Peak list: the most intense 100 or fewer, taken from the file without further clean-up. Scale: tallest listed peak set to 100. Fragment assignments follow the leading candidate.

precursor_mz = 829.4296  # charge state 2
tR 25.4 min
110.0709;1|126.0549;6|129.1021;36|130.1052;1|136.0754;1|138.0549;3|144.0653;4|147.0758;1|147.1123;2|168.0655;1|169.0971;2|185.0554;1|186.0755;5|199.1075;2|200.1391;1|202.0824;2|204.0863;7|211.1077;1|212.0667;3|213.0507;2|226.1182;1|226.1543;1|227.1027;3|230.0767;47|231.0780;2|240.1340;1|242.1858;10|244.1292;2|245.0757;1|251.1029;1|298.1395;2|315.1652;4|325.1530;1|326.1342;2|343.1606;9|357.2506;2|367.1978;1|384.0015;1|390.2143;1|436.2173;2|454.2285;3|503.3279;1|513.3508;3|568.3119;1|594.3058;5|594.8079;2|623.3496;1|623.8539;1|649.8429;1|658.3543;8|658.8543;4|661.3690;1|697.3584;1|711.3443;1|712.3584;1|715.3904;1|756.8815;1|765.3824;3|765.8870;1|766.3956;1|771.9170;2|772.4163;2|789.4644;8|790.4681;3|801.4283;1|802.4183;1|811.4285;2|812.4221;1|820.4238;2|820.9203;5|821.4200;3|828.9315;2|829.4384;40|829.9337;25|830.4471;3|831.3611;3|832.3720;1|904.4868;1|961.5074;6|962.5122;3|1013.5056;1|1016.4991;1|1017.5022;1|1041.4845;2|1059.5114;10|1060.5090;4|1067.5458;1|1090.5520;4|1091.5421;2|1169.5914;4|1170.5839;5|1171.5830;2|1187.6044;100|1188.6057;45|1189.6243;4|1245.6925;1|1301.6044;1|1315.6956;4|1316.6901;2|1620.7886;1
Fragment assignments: y1-H2O+ 129.1021, y1-H2O+ isotope 130.1052, y1+ 147.1123, int(PE-CO) 199.1075, a2+ 202.0824, b2-H2O+ 212.0667, b2-NH3+ 213.0507, int(KP) 226.1543, int(PE) 227.1027, b2+ 230.0767, b2+ isotope 231.0780, y2-H2O+ 242.1858, a3+ 315.1652, b3-H2O+ 325.1530, b3-NH3+ 326.1342, b3+ 343.1606, y3+ 357.2506, b4-NH3+ 454.2285, y4+ 513.3508, b5+ 568.3119, y10++ 594.3058, y10++ isotope 594.8079, y11-NH3++ 649.8429, y11++ 658.3543, y11++ isotope 658.8543, b6+ 697.3584, y13++ 771.9170, y13++ isotope 772.4163, y6+ 789.4644, y6+ isotope 790.4681, precursor-H2O++ 820.4238, precursor-NH3++ 820.9203, precursor-NH3++ isotope 821.4200, y7+ 904.4868, y8+ 961.5074, y8+ isotope 962.5122, y9+ 1090.5520, y10-H2O+ 1169.5914, y10-NH3+ 1170.5839, y10-NH3+ isotope 1171.5830, y10+ 1187.6044, y10+ isotope 1188.6057, b11+ 1301.6044, y11+ 1315.6956, y11+ isotope 1316.6901
Candidate: DNLKPEGDFERPIK
Assignment confidence: near certain, 99%
Mods: none
Molecular formula: C73H116N20O24
Precursor error: -1.5 ppm
Explained intensity: 68%
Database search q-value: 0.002

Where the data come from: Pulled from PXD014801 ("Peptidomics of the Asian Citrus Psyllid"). The specimen is from Diaphorina citri. Take into account that no protease digestion was applied to these peptides. Note that the instrument was Orbitrap Fusion Lumos.